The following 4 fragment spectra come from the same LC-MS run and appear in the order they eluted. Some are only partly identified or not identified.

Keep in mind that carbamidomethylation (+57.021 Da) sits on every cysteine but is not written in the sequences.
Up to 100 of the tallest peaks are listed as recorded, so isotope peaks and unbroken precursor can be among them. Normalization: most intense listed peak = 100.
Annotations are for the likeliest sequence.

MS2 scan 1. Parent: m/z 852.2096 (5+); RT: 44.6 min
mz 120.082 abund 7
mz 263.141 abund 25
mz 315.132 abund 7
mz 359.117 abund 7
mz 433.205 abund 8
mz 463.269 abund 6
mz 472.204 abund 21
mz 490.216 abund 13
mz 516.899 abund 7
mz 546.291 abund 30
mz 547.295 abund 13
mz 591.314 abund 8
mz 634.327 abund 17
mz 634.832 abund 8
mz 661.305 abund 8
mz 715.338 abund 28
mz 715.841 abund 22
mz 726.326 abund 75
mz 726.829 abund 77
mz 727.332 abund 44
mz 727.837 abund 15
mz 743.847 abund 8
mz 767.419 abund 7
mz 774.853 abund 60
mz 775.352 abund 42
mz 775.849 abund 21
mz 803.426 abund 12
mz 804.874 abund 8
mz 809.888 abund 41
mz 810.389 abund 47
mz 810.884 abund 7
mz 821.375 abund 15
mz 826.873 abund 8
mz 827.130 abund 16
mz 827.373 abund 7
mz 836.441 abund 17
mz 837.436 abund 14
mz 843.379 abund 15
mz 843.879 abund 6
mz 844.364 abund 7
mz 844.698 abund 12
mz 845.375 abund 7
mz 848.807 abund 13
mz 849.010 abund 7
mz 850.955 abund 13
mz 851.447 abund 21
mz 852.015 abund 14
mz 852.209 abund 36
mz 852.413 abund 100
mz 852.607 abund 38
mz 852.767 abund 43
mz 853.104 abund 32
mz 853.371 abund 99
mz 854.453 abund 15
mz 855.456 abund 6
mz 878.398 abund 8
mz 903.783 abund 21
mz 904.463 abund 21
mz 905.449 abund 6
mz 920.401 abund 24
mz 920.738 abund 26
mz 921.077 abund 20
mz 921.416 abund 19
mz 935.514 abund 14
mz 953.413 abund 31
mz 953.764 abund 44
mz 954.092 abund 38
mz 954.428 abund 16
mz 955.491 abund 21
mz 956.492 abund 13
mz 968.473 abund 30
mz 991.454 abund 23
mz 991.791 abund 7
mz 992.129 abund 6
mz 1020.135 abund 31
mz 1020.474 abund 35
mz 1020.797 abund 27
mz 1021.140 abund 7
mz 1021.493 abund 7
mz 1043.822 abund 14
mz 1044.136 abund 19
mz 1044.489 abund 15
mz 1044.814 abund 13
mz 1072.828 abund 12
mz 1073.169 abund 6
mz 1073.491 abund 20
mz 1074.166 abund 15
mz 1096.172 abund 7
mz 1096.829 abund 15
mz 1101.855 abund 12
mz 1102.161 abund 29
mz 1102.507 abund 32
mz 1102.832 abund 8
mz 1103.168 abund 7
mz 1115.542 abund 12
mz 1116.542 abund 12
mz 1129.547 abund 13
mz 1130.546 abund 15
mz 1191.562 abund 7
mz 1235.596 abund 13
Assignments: 1191.562: y10, 726.326: y12 2+ +ME, 774.853: y13 2+ +P, 516.899: y13 3+, 844.364: y21 3+, 920.401: y23 3+ +EV, 953.413: y24 3+ +V, 1020.135: y26 3+ +SL, 1043.822: y27 3+ +A, 1072.828: y28 3+ +S, 1101.855: y29 3+ +S, 767.419: b7, 854.453: b8 +S, 1073.491: y9-NH3, 836.441: b8-H2O, 935.514: b9-H2O, 591.314: b12-NH3 2+, 634.327: b13-H2O 2+, 852.015: precursor 5+, 120.082: imm. F, 634.832: b13-H2O 2+ isotope, 726.829: y12 2+ isotope, 727.332: y12 2+ 2nd isotope, 727.837: y12 2+ 3rd isotope, 775.352: y13 2+ isotope, 775.849: y13 2+ 2nd isotope, 844.698: y21 3+ isotope, 852.209: precursor 5+ isotope, 852.413: precursor 5+ 2nd isotope, 852.607: precursor 5+ 3rd isotope, 855.456: b8 isotope, 920.738: y23 3+ isotope, 921.077: y23 3+ 2nd isotope, 921.416: y23 3+ 3rd isotope, 1020.474: y26 3+ isotope, 1073.169: y28 3+ isotope
Rank 1: VNVHGIFSVSSASLVEVHKSEENEEPMETDQNAKEEEK with an M+1 precursor (90%)

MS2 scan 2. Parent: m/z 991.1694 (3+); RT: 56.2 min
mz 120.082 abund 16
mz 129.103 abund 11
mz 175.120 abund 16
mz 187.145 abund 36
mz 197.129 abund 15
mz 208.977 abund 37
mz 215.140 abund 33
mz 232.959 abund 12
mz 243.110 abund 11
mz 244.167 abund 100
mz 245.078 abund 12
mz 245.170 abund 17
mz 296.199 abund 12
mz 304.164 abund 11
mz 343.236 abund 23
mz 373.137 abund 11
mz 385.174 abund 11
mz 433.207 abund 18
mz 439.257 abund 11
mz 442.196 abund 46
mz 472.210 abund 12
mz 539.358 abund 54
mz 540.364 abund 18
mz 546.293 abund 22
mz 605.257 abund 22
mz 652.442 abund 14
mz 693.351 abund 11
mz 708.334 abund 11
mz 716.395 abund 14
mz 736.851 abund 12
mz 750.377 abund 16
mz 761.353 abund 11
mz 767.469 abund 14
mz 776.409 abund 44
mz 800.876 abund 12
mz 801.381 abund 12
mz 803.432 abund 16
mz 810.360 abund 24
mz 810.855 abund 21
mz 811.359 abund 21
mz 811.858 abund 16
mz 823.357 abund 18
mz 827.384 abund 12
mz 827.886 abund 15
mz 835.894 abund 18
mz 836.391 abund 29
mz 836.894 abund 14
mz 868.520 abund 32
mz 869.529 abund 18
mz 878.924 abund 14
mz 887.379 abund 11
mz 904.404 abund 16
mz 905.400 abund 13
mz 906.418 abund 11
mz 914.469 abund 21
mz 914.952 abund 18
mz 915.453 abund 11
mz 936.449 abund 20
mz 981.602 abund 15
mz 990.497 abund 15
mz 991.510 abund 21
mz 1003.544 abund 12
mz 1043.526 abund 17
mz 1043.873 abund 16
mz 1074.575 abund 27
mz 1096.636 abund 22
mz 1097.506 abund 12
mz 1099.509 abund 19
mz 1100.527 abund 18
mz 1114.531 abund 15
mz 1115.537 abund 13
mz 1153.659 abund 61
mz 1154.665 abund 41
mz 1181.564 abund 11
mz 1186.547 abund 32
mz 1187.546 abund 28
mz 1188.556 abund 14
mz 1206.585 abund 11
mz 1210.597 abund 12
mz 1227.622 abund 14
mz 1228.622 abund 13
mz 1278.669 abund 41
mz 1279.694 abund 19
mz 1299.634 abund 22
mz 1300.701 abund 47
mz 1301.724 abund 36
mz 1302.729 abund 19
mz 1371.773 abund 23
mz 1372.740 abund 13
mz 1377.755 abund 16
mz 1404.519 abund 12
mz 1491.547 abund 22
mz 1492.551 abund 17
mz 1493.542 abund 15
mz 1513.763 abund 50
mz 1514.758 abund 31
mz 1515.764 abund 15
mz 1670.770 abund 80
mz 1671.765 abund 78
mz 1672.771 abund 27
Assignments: 244.167: y2 +PK, 343.236: y3 +V, 539.358: y5 +PV, 652.442: y6 +L, 767.469: y7 +D, 868.520: y8 +T, 981.602: y9 +L, 1096.636: y10 +D, 1153.659: y11 +G, 1371.773: y13 +AF, 243.110: b3 +NGA, 904.404: b10, 1114.531: b12 +PL, 1227.622: b13 +L, 1670.770: b17, 835.894: b17 2+, 129.103: y1-H2O, 887.379: b10-NH3, 1097.506: b12-NH3, 1210.597: b13-NH3, 827.384: b17-NH3 2+, 296.199: PVV internal, 373.137: DEQ internal, 433.207: FGDL internal, 439.257: DPLL internal, 120.082: imm. F, 245.170: y2 isotope, 540.364: y5 isotope, 827.886: b17-NH3 2+ isotope, 836.391: b17 2+ isotope, 836.894: b17 2+ 2nd isotope, 869.529: y8 isotope, 905.400: b10 isotope, 1115.537: b12 isotope, 1154.665: y11 isotope, 1228.622: b13 isotope, 1671.765: b17 isotope, 1672.771: b17 2nd isotope
Rank 1: NGAAGPHSPDPLLDEQAFGDLTDLPVVPK with an M+1 precursor (70%); NGAAGPHSPDPLLDEQ[Deamidated]AFGDLTDLPVVPK (20%)
The 1 Da shift has two readings: isotope or deamidation.

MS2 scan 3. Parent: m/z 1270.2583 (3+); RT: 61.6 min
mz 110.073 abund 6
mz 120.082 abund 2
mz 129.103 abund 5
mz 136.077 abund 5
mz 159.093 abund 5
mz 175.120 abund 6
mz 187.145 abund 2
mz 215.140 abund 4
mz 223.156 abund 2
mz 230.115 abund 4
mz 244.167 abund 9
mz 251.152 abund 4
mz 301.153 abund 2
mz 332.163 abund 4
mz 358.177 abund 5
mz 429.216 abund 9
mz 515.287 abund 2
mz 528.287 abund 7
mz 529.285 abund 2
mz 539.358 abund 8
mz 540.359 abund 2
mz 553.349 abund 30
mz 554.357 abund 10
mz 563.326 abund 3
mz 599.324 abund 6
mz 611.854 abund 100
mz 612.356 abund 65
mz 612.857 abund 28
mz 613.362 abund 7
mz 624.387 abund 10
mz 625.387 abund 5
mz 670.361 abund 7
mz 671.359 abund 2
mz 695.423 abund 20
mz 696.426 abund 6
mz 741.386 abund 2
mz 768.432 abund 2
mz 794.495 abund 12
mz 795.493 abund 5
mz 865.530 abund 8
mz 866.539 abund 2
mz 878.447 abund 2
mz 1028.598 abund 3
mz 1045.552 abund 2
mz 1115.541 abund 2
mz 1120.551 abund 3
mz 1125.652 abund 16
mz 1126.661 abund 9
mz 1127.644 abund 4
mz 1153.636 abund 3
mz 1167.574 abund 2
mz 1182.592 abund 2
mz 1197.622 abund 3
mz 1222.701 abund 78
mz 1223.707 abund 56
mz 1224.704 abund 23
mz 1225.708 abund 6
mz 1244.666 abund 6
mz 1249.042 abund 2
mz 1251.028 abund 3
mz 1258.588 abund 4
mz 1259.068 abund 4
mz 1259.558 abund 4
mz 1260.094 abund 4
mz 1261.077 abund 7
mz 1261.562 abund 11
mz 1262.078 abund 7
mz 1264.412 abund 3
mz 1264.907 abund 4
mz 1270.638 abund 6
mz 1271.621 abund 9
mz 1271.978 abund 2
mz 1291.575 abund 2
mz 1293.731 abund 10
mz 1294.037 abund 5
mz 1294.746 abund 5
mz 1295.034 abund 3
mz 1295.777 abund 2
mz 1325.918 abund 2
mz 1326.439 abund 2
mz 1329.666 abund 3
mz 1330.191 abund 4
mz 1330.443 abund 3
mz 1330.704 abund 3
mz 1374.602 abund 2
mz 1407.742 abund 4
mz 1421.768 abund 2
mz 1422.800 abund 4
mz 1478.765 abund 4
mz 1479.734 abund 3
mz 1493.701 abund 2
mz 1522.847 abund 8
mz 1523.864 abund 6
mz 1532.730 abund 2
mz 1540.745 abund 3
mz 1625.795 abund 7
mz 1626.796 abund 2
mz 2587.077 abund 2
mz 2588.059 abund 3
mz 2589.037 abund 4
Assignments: 175.120: y1 +R, 553.349: y5, 624.387: y6 +A, 695.423: y7 +A, 794.495: y8 +V, 865.530: y9 +A, 1028.598: y10 +Y, 1125.652: y11 +P, 563.326: y11 2+, 1222.701: y12 +P, 611.854: y12 2+, 1293.731: y13 +A, 1522.847: y15 +TQ, 2587.077: b25, 1294.037: b25 2+, 187.145: TI-CO internal, 215.140: TI internal, 230.115: TQ internal, 301.153: TQA internal, 332.163: PYA internal, 358.177: PPY internal, 429.216: APPY internal, 528.287: PPYAV internal, 599.324: PPYAVA internal, 110.073: imm. H, 136.077: imm. Y, 159.093: imm. W, 529.285: PPYAV internal isotope, 554.357: y5 isotope, 612.356: y12 2+ isotope, 612.857: y12 2+ 2nd isotope, 613.362: y12 2+ 3rd isotope, 625.387: y6 isotope, 696.426: y7 isotope, 795.493: y8 isotope, 866.539: y9 isotope, 1126.661: y11 isotope, 1223.707: y12 isotope, 1224.704: y12 2nd isotope, 1225.708: y12 3rd isotope, 2588.059: b25 isotope
Rank 1: EEWDPEEGEGGYHGDEGAAGTITQAPPYAVAAPPLAR (90%)

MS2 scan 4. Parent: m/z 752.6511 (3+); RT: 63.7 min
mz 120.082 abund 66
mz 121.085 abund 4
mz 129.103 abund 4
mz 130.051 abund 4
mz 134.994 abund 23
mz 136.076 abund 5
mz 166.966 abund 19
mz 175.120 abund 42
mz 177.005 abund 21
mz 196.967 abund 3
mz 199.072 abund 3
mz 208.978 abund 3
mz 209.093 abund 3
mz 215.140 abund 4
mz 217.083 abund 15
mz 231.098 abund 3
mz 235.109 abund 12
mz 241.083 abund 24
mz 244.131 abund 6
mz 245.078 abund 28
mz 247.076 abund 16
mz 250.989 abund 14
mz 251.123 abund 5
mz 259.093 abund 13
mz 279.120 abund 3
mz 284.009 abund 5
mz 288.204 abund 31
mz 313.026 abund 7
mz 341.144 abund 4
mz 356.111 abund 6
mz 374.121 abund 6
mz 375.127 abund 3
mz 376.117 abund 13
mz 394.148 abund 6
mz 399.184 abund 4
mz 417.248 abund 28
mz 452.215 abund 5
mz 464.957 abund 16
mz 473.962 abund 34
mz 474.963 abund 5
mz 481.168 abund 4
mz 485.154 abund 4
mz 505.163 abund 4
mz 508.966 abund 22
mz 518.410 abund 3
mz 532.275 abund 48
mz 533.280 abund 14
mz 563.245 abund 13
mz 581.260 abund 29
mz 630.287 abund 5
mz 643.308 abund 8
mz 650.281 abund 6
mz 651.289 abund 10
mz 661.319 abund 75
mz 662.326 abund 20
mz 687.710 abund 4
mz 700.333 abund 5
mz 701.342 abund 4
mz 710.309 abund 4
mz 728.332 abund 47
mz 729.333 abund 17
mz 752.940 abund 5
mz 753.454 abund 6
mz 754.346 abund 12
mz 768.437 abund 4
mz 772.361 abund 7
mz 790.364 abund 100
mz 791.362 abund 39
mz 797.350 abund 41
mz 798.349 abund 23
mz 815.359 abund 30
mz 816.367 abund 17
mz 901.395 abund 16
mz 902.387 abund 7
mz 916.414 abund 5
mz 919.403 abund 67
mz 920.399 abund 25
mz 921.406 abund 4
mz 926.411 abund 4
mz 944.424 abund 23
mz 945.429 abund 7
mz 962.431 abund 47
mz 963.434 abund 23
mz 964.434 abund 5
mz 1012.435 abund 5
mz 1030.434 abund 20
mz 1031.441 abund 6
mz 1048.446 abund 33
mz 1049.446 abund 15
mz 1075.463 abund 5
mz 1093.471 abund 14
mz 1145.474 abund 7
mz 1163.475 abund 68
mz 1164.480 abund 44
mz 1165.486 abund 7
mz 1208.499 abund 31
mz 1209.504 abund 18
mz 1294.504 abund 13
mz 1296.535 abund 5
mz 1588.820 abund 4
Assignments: 175.120: y1 +R, 288.204: y2 +I, 417.248: y3 +E, 532.275: y4 +D, 661.319: y5 +E, 790.364: y6 +E, 919.403: y7 +E, 1048.446: y8 +E, 1163.475: y9 +D, 1294.504: y10 +M, 209.093: b2 +[Gln->pyro-Glu]-QP, 452.215: b4 +DK, 581.260: b5 +E, 728.332: b6 +F, 815.359: b7 +S, 962.431: b8 +F, 1093.471: b9 +M, 1208.499: b10 +D, 643.308: y5-H2O, 901.395: y7-H2O, 902.387: y7-NH3, 1030.434: y8-H2O, 1145.474: y9-H2O, 563.245: b5-H2O, 797.350: b7-H2O, 399.184: b7-H2O 2+, 944.424: b8-H2O, 1075.463: b9-H2O, 700.333: a6, 217.083: DE-CO internal, 231.098: EE-CO internal, 235.109: FS internal, 241.083: EE-H2O internal, 244.131: DK internal, 245.078: DE internal, 247.076: MD internal, 259.093: EE internal, 356.111: DEE-H2O internal, 374.121: DEE internal, 376.117: MDE internal, 394.148: FMD internal, 505.163: MDEE internal, 120.082: imm. F, 121.085: imm. F isotope, 533.280: y4 isotope, 662.326: y5 isotope, 701.342: a6 isotope, 729.333: b6 isotope, 791.362: y6 isotope, 798.349: b7-H2O isotope, 816.367: b7 isotope, 920.399: y7 isotope, 921.406: y7 2nd isotope, 945.429: b8-H2O isotope, 963.434: b8 isotope, 964.434: b8 2nd isotope, 1031.441: y8-H2O isotope, 1049.446: y8 isotope, 1164.480: y9 isotope, 1165.486: y9 2nd isotope, 1209.504: b10 isotope
Rank 1: [Gln->pyro-Glu]-QPDKEFSFMDEEEEDEIR (99%)

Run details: Source species: Homo sapiens. Enzyme used for proteolysis: trypsin. Precursor fragmentation: HCD.